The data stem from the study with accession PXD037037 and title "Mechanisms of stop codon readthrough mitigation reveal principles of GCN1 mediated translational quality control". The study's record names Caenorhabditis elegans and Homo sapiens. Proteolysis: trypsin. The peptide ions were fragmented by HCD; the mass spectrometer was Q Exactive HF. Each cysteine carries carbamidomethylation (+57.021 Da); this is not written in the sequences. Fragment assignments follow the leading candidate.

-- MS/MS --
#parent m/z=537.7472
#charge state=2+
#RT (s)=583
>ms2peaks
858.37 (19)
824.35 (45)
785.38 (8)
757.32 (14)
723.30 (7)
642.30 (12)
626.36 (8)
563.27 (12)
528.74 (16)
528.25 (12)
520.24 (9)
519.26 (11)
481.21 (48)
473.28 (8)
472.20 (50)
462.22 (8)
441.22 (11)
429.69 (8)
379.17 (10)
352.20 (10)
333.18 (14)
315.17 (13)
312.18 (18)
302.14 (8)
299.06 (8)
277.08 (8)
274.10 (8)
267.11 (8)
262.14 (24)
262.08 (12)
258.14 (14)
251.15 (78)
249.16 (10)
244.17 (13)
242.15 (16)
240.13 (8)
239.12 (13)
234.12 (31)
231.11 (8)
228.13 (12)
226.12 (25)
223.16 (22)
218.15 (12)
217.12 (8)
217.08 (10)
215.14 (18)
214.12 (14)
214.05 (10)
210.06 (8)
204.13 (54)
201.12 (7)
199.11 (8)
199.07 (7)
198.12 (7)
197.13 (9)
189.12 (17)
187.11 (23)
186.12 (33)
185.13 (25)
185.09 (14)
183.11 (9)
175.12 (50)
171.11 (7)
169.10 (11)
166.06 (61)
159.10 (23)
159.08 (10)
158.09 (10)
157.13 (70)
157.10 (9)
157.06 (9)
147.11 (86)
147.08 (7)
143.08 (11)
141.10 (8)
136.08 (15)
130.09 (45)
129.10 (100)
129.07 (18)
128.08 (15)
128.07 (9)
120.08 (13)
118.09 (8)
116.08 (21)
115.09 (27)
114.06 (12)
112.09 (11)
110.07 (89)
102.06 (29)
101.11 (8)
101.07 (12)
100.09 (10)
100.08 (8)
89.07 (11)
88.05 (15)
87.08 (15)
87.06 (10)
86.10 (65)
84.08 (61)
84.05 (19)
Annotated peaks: 129.10 y1-H2O | 110.07 imm(H) | 147.11 y1 | 251.15 b2 | 86.10 imm(L/I) | 84.08 imm(K-NH3) | 204.13 y2 | 472.20 y8-H2O++ | 481.21 y8++ | 130.09 y1-NH3 | 824.35 y7 | 186.12 y2-H2O | 102.06 imm(E) | 187.11 y2-NH3 | 223.16 a2 | 84.05 imm(E-H2O) | 528.74 parent-H2O++ | 333.18 y3 | 315.17 y3-H2O | 563.27 y5 | 352.20 b3 | 101.11 imm(K) | 462.22 y4 | 723.30 y6
Likeliest peptide: IHTCTEEGK, probability 0.99
Modifications: only the fixed ones
Monoisotopic mass: 1073.4812 Da
Share of listed intensity explained: 47%
Cleavages seen: 8 of 8
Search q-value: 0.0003
Source protein: Serine/threonine-protein kinase VRK1 (vrk-1, Q19848)
Position in protein: 46-54
Taxon: Caenorhabditis elegans
Precursor neutral mass: 1073.480 Da